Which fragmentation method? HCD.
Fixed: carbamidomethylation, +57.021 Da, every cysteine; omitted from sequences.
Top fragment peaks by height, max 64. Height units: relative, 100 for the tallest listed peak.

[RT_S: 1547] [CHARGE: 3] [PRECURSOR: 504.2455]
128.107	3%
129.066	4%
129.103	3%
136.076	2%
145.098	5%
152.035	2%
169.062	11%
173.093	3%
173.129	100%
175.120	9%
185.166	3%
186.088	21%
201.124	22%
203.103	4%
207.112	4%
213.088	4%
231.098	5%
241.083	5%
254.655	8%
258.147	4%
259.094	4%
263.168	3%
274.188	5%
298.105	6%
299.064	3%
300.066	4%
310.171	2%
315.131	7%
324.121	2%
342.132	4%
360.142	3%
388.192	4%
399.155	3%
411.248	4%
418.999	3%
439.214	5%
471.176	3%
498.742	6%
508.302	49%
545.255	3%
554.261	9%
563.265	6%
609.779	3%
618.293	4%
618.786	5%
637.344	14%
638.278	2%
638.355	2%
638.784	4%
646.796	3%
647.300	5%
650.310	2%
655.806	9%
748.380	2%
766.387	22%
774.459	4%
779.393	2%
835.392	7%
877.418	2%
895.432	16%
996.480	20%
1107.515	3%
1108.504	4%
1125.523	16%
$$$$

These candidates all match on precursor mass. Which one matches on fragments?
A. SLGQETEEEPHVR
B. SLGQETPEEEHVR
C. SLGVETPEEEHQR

SLGQETEEEPHVR, choice A.

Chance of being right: 0.99
Assignments:
m/z 173.129: a2
m/z 175.120: y1
m/z 186.088: int. GQ
m/z 201.124: b2
m/z 203.103: int. ET-CO
m/z 213.088: int. ET-H2O
m/z 231.098: int. ET
m/z 241.083: int. EE-H2O
m/z 254.655: y4(2+)
m/z 258.147: b3
m/z 259.094: int. EE
m/z 274.188: y2
m/z 310.171: y5-H2O(2+)
m/z 315.131: int. GQE
m/z 342.132: int. ETE-H2O
m/z 360.142: int. ETE
m/z 411.248: y3
m/z 439.214: y7-H2O(2+)
m/z 498.742: y8(2+)
m/z 508.302: y4
m/z 554.261: y9-H2O(2+)
m/z 563.265: y9(2+)
m/z 618.293: y10-H2O(2+)
m/z 618.786: y10-NH3(2+)
m/z 637.344: y5
m/z 646.796: y11-H2O(2+)
m/z 647.300: y11-H2O(2+)+i
m/z 655.806: y11(2+)
m/z 748.380: y6-H2O
m/z 766.387: y6
m/z 877.418: y7-H2O
m/z 895.432: y7
m/z 996.480: y8
m/z 1107.515: y9-H2O
m/z 1108.504: y9-NH3
m/z 1125.523: y9